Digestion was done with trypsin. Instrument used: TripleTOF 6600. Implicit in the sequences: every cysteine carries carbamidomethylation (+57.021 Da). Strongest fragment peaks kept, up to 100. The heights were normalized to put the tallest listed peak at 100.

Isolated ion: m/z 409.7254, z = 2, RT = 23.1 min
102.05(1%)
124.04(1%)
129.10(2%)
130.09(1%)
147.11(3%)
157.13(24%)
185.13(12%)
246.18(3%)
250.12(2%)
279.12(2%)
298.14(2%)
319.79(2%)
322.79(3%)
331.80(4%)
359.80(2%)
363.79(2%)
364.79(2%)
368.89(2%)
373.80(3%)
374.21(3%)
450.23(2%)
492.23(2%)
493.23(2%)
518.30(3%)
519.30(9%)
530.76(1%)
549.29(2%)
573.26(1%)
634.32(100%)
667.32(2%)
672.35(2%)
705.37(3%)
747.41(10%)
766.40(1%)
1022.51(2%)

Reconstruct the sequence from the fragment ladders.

The precursor at m/z 409.7254, charge 2+, has a neutral mass of 817.436 Da.

y series, C-terminal end first, starting from the mass of water plus a proton (19.018):
y1 147.11: +128.09 = K
y2 246.18: +99.07 = V
y4 519.30: +273.12 = a gap that could be C(+57.02) + L/I, or S + W
y5 634.32: +115.02 = D
y6 747.41: +113.09 = L/I
From the last y ion to the intact peptide (MH+): 71.03 = A

The b ladder begins at 1.007 (a proton) and is read from the N-terminus:
b2 185.13: +184.12 = a gap that could be A + L/I
b ion 573.26: +388.13 = an open gap
b ion 672.35: +99.09 = V
Delta mass, final b ion to full peptide (MH+ minus water): 128.08 = K

Result: ALD[273.12]VK, incomplete where a mass is shown. L = Leu or Ile.

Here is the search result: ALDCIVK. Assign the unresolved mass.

Gap 273.12 -> C(+57.02)I (273.115)
Whole peptide: calculated 817.437 Da, measured 817.436.

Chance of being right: 95%
Labelled peaks: {"147.11": "y1", "246.18": "y2", "519.30": "y4", "634.32": "y5", "747.41": "y6", "374.21": "y6(2+)", "185.13": "b2", "573.26": "b5", "672.35": "b6", "130.09": "y1-17", "157.13": "a2"}